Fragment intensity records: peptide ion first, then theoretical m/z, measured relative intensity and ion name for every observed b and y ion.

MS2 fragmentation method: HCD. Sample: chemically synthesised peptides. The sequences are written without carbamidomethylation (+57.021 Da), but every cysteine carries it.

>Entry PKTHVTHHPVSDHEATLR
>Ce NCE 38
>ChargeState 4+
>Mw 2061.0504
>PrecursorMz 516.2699
          m/z    norm. int.           ion
-----------------------------------------
      175.119            59            y1
      226.155            38            b2
      288.203            12            y2
      327.203             6            b3
      363.698            38          y6^2
      389.251            32            y3
      421.212            21          y7^2
      460.288           100            y4
      464.728            38          y8^2
      469.751            12          b8^2
      514.262            26          y9^2
      562.788            74         y10^2
      579.292             9         y15^3
      589.330            85            y5
      631.318            15         y11^2
      668.841            21         b12^2
      726.389            65            y6
      750.371             6         y13^2
      799.905             6         y14^2
      801.437            26            b7
      841.416            24            y7
      928.448           100            y8
      938.495             6            b8
     1027.517            32            y9
     1124.569            74           y10

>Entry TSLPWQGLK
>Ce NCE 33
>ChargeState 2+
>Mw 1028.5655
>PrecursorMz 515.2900
          m/z    norm. int.           ion
-----------------------------------------
      147.113             3            y1
      189.087            21            b2
      317.218             6            y3
      364.708            39          y6^2
      421.250             8          y7^2
      445.277             8            y4
      631.356            11            y5
      728.409           100            y6
      841.493            13            y7
      928.525             4            y8

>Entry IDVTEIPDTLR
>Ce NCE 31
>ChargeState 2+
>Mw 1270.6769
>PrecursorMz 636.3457
          m/z    norm. int.           ion
-----------------------------------------
      175.119             6            y1
      229.118            37            b2
      288.203             2            y2
      301.169             2          y5^2
      328.187             9            b3
      389.251            17            y3
      429.234             5            b4
      504.278             3            y4
      558.277             8            b5
      601.330           100            y5
      671.361             1            b6
      714.414            35            y6
      843.457            32            y7
      944.505            50            y8
     1043.573            15            y9
     1158.600            12           y10

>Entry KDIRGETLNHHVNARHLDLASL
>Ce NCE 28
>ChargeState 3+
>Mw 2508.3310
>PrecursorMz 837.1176
          m/z    norm. int.           ion
-----------------------------------------
      110.071            67    immonium H
      219.134            50            y2
      244.129            17            b2
      582.810            33         b10^2
      651.339           100         b11^2
      673.370            67         y12^2
      700.873            50         b12^2
      741.900            33         y13^2
      793.413            83         b14^2
      871.464            17         b15^2
     1027.553            33            b9
     1054.049            17         b18^2
     1109.606            50           y10
     1110.591            33         b19^2
     1164.612            50           b10
     1208.675            50           y11

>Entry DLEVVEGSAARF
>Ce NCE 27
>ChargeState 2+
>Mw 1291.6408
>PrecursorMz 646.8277
          m/z    norm. int.           ion
-----------------------------------------
      166.086             8            y1
      229.118            55            b2
      322.187             5            y2
      358.161           100            b3
      393.224             6            y3
      418.717             3          y8^2
      457.229            54            b4
      464.262             9            y4
      532.772             2         y10^2
      551.294            11            y5
      556.298            14            b5
      608.315            60            y6
      685.340             4            b6
      737.358            77            y7
      836.426            86            y8
      935.495            32            y9
     1064.537            12           y10

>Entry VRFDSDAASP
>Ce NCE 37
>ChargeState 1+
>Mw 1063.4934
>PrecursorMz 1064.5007
          m/z    norm. int.           ion
-----------------------------------------
      116.071             6            y1
      203.103             5            y2
      256.177            23            b2
      518.272            76            b4
      605.304             7            b5
      720.331           100            b6
      791.368             8            b7
      862.405             7            b8
      949.437            10            b9

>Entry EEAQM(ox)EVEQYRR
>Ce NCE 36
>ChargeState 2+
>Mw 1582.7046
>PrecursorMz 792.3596
          m/z    norm. int.           ion
-----------------------------------------
      175.119           100            y1
      259.092            59            b2
      330.130            28            b3
      331.220             5            y2
      425.730            30          y6^2
      458.188             8            b4
      490.251            26          y7^2
      622.342            43            y4
      663.317            12         y10^2
      850.453            28            y6

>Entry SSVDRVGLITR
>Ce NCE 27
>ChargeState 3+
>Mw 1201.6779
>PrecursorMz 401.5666
          m/z    norm. int.           ion
-----------------------------------------
      175.071            10            b2
      175.119             5            y1
      276.167             5            y2
      389.251             6            y3
      407.767            13          y7^2
      465.280            42          y8^2
      502.335             2            y4
      514.814           100          y9^2
      545.268             1            b5
      558.330            50         y10^2
      559.356             9            y5
      658.425             2            y6
      701.358             2            b7
      814.442             1            b8

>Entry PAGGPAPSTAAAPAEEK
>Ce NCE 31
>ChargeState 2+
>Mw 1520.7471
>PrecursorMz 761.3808
          m/z    norm. int.           ion
-----------------------------------------
      147.113            10            y1
      169.097            27            b2
      226.119            25            b3
      276.155            18            y2
      283.140            58            b4
      380.193            10            b5
      405.198             8            y3
      451.230            59            b6
      476.235             5            y4
      536.269            25         y11^2
      548.283             5            b7
      571.788             2         y12^2
      573.288            95            y5
      620.314             8         y13^2
      635.315             5            b8
      644.325            25            y6
      648.825             4         y14^2
      677.336             5         y15^2
      712.854             3         y16^2
      715.362            17            y7
      736.362             3            b9
      786.399            12            y8
      807.400             6           b10
      878.437            11           b11
      887.447            11            y9
      949.474            24           b12
      974.479            10           y10
     1046.526             1           b13
     1071.532           100           y11
     1117.564             3           b14
     1142.569             8           y12
     1239.622            20           y13
     1246.606             4           b15
     1296.643             6           y14
     1353.664            13           y15
     1375.649             2           b16
     1424.702             4           y16

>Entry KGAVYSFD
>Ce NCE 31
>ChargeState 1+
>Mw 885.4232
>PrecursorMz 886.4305
          m/z    norm. int.           ion
-----------------------------------------
      186.124             4            b2
      257.161            18            b3
      281.113            15            y2
      356.229           100            b4
      368.145             7            y3
      519.293            63            b5
      531.209             9            y4
      606.325            31            b6
      630.277             4            y5
      753.393            33            b7
      758.336             3            y7

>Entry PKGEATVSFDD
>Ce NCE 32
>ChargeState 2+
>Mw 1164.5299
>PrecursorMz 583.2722
          m/z    norm. int.           ion
-----------------------------------------
      134.045            39            y1
      226.155            26            b2
      249.072           100            y2
      342.190             4          b7^2
      385.706            15          b8^2
      396.140            16            y3
      412.219             7            b4
      483.172            13            y4
      483.256            18            b5
      516.753            23         b10^2
      584.304            27            b6
      683.372            59            b7
      770.404            54            b8
      917.473            24            b9
     1032.500             9           b10